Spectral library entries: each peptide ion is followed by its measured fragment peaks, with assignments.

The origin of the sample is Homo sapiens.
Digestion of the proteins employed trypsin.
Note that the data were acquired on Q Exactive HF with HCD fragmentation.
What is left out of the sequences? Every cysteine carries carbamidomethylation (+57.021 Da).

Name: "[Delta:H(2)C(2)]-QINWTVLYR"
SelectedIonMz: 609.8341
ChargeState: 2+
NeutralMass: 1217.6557
mz: [120.080, 127.086, 129.066, 129.102, 130.065, 130.086, 136.075, 143.118, 146.096, 147.112, 153.102, 155.081, 156.081, 157.097, 157.133, 158.092, 159.091, 167.081, 169.133, 173.128, 175.118, 183.149, 186.087, 187.144, 189.087, 195.149, 197.128, 199.107, 201.123, 211.144, 215.139, 223.144, 225.196, 226.118, 227.102, 233.128, 240.170, 254.149, 258.144, 260.197, 268.166, 273.134, 277.155, 301.129, 321.155, 338.181, 339.165, 357.249, 384.166, 434.240, 451.265, 483.233, 504.208, 550.333, 651.381, 662.359, 749.391, 837.461, 863.476, 934.479, 951.502, 962.470, 1032.587, 1179.990]
intensity: [92, 100, 16, 30, 22, 17, 37, 12, 16, 31, 11, 18, 13, 17, 16, 20, 67, 10, 29, 11, 84, 20, 12, 10, 15, 15, 35, 17, 19, 23, 9, 79, 11, 17, 19, 25, 68, 9, 9, 13, 17, 10, 12, 14, 31, 13, 9, 14, 17, 15, 22, 17, 9, 48, 73, 16, 20, 30, 12, 20, 96, 15, 10, 14]
label: [null, "a1", null, null, null, null, "immonium Y", null, null, null, null, "b1", null, null, null, "y1-NH3", "immonium W", null, null, "TV-CO internal", "y1", null, null, null, null, null, null, null, "TV internal", null, null, null, null, null, null, null, "a2", null, null, null, "b2", "NW-CO internal", "LY internal", "NW internal", "y2-NH3", "y2", null, null, null, "y3-NH3", "y3", null, null, "y4", "y5", null, null, "y6", "b7-H2O", "y7-NH3", "y7", null, null, null]
Assignment confidence: good

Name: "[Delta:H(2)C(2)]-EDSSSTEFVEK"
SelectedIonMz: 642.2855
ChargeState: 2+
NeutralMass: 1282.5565
mz: [120.080, 127.086, 128.070, 129.102, 130.086, 136.076, 147.112, 156.065, 157.060, 171.076, 175.071, 175.119, 189.087, 197.092, 199.107, 201.086, 213.087, 225.086, 226.118, 229.118, 231.097, 240.134, 241.101, 243.097, 243.107, 258.108, 258.145, 271.092, 276.155, 277.118, 294.108, 300.118, 304.160, 304.640, 304.654, 318.129, 331.089, 331.139, 340.114, 345.139, 358.123, 375.223, 376.186, 378.165, 381.140, 389.200, 391.124, 399.150, 409.134, 427.145, 445.156, 456.172, 465.197, 474.183, 522.290, 524.107, 651.332, 839.411, 903.322, 926.445, 996.457, 1013.477, 1179.950, 1180.050]
intensity: [29, 6, 32, 25, 18, 8, 27, 11, 6, 8, 6, 12, 8, 5, 7, 8, 10, 26, 6, 6, 15, 10, 6, 100, 8, 6, 36, 79, 31, 13, 7, 6, 5, 6, 6, 10, 6, 7, 10, 11, 15, 19, 8, 15, 10, 6, 9, 9, 11, 10, 8, 8, 11, 9, 25, 6, 7, 10, 6, 12, 6, 12, 12, 8]
label: ["immonium F", null, "a1", "y1-H2O", "y1-NH3", null, "y1", "b1", "SS-H2O internal", "ST-H2O internal", "SS internal", null, "ST internal", null, null, null, "TE-H2O internal", null, null, "VE internal", "TE internal", null, null, "a2", null, null, "y2-H2O", "b2", "y2", "EF internal", null, "STE-H2O internal", null, null, null, "STE internal", null, null, "b3-H2O", null, "b3", "y3", "EFV internal", "TEF internal", null, null, null, null, null, "b4-H2O", "b4", null, "STEF internal", null, "y4", null, "y5", "y7", null, "y8", "y9-NH3", "y9", null, null]
Assignment confidence: good

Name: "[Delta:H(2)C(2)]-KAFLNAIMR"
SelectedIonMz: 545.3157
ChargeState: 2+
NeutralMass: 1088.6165
mz: [120.080, 127.123, 129.102, 130.068, 130.086, 136.075, 143.118, 146.096, 147.112, 153.102, 155.117, 158.092, 159.091, 169.133, 171.112, 175.119, 181.097, 181.133, 183.113, 185.107, 186.087, 197.128, 198.160, 199.071, 201.123, 204.134, 208.144, 209.128, 215.139, 219.148, 226.155, 228.134, 244.092, 245.128, 246.156, 260.197, 261.123, 268.165, 275.174, 284.175, 289.133, 299.171, 306.159, 331.233, 345.227, 355.212, 356.197, 375.205, 446.238, 458.312, 490.280, 528.828, 536.801, 583.323, 587.295, 604.320, 654.360, 671.386, 684.278, 717.404, 776.448, 864.474, 935.511, 961.526]
intensity: [58, 41, 29, 10, 22, 24, 8, 19, 27, 9, 95, 25, 21, 8, 8, 68, 11, 17, 8, 14, 10, 15, 10, 7, 10, 9, 8, 9, 8, 7, 10, 8, 11, 9, 20, 10, 26, 23, 8, 12, 20, 15, 8, 8, 7, 8, 7, 16, 9, 7, 11, 7, 53, 7, 10, 38, 11, 9, 7, 42, 9, 100, 72, 19]
label: ["immonium F", "a1", null, null, null, null, null, null, null, null, "b1", "y1-NH3", null, null, null, "y1", null, null, null, null, "NA internal", null, "a2", null, null, null, "b2-H2O", "b2-NH3", null, null, "b2", "LN internal", null, null, null, null, null, null, null, null, "y2-NH3", "LNA internal", "y2", null, "a3", "b3-H2O", "b3-NH3", "FLN internal", "AFLN internal", null, "y4", null, "precursor-NH3²⁺", "b5-NH3", "y5-NH3", "y5", "b6-NH3", "b6", null, "y6", null, "y7", "y8", null]
Assignment confidence: good

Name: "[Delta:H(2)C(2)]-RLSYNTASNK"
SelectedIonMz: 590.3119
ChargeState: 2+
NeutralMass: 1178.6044
mz: [120.081, 129.102, 130.086, 136.075, 141.102, 143.081, 147.112, 158.092, 161.092, 169.097, 171.076, 173.092, 175.090, 175.119, 183.124, 185.092, 185.164, 186.123, 189.086, 195.087, 204.134, 209.091, 213.159, 214.118, 226.118, 227.102, 244.129, 251.187, 261.155, 262.140, 262.150, 313.150, 331.160, 348.187, 349.685, 358.198, 367.197, 372.194, 381.199, 383.239, 474.219, 511.267, 546.301, 581.795, 643.320, 660.344, 717.363, 733.398, 743.380, 760.408, 761.392, 765.333, 804.434, 832.430, 836.372, 891.464, 901.452, 919.461, 962.504, 967.411, 1005.508, 1033.503, 1034.486, 1051.506]
intensity: [5, 100, 33, 20, 14, 10, 33, 5, 10, 7, 10, 6, 5, 16, 10, 6, 17, 6, 7, 6, 17, 11, 11, 6, 30, 5, 17, 5, 21, 5, 39, 7, 5, 13, 7, 5, 12, 10, 5, 6, 5, 5, 15, 5, 5, 27, 7, 18, 12, 6, 22, 8, 30, 14, 6, 23, 7, 13, 6, 9, 9, 11, 16, 7]
label: [null, "y1-H2O", "y1-NH3", "immonium Y", null, null, "y1", null, null, null, null, null, null, null, "b1", null, null, null, null, null, null, null, null, null, null, null, "y2-NH3", null, "y2", null, null, null, "y3-NH3", "y3", null, null, null, "b6-H2O²⁺", "b6²⁺", "b3", null, null, "b4", "precursor-NH3²⁺", "b5-NH3", "b5", null, "a6", "b6-H2O", null, "b6", null, "a7", "b7", null, "a8", "b8-H2O", "b8", null, null, "a9", "b9", null, null]
Assignment confidence: good